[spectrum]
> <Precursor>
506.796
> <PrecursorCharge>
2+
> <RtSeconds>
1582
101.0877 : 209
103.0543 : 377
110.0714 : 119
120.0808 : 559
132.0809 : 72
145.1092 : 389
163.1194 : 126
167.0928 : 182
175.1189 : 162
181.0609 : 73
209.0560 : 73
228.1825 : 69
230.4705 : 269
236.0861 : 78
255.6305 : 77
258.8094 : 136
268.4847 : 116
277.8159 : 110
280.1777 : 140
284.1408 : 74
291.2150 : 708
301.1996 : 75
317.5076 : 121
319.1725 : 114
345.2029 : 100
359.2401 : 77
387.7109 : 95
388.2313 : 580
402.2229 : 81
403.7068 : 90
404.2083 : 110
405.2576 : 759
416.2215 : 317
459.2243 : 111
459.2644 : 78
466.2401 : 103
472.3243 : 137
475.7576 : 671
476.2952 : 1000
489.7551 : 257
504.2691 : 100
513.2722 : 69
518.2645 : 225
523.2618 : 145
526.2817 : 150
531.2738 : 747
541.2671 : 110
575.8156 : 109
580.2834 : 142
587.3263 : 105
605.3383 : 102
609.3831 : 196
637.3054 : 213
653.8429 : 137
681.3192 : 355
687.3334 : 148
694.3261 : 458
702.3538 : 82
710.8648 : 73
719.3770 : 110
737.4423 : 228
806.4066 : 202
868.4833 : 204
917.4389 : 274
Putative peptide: (itraq4)-MQHLIAR [90%]
Modified residues: an iTRAQ 4-plex tag on the N-terminus
Share of listed intensity explained: 13%
Species: Homo sapiens
Measured neutral mass: 1011.577 Da
Residues the ladder does not order: I5-A6
Ions assigned: Imm-H 110.0714 | intact tag 145.1092 | y1 175.1189 | y3 359.2401 | b2 404.2083 | y4 472.3243 | a3 513.2722 | b3-H2O 523.2618 | b3 541.2671 | y5 609.3831 | y6 737.4423

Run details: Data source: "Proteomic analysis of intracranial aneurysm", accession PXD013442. Species of origin: Homo sapiens. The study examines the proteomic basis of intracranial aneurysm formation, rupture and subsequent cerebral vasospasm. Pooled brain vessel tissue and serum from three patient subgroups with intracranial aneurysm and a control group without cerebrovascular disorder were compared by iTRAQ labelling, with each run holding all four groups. Pooled tissue disrupted in liquid nitrogen, lysed in 0.5% SDS/100 mM TEAB, BCA assay; serum pooled and depleted with MARS-14 column; iTRAQ labelling; LC-MS/MS on LTQ Orbitrap. The sample: material: brain vessel tissue; groups in itraq mix: control and three intracranial aneurysm subgroups (pooled). The protease used was trypsin. Instrument: LTQ Orbitrap, HCD.